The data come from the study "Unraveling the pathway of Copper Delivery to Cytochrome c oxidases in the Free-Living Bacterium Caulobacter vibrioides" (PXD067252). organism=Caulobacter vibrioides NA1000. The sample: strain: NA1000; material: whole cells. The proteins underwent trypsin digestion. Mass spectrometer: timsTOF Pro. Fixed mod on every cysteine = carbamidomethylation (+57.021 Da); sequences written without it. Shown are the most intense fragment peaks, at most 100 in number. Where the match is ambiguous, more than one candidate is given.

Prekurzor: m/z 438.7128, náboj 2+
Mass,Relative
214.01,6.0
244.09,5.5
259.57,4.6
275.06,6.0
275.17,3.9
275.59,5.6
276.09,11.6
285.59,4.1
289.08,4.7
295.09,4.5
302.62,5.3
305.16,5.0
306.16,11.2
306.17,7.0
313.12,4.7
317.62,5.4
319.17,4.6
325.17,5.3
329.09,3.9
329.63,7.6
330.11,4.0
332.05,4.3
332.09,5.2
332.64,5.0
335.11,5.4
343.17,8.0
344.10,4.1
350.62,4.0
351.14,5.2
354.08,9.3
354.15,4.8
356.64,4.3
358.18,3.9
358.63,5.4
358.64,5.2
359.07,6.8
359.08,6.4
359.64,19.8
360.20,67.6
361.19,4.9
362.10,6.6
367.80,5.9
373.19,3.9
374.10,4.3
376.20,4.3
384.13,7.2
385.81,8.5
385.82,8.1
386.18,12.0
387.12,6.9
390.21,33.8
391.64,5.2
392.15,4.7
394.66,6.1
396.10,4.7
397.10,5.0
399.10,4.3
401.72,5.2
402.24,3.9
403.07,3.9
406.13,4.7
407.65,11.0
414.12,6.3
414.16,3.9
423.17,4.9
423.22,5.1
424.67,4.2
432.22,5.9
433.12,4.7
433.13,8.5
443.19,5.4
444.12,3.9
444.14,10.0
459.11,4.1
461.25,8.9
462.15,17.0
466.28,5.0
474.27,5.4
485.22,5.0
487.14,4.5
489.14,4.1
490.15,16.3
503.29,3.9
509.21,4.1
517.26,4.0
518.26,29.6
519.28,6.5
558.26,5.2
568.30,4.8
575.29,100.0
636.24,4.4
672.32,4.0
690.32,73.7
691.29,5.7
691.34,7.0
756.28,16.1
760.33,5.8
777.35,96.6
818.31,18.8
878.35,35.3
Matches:
  VSDGGAASGR (prob. 99%)
Mods: none | Calculated mass: 875.4097 Da | Share of listed intensity explained: 34% | Bonds covered: 7 of 9 | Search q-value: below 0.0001 | Taxon: Caulobacter vibrioides | Precursor neutral mass: 875.411 Da | Order taken from the database: S8-R10
Identified fragments:
m/z 575.29: y7+
m/z 777.35: y9+
m/z 690.32: y8+
m/z 390.21: y4+
m/z 518.26: y6+
m/z 461.25: y5+
m/z 319.17: y3+
m/z 373.19: y4-NH3+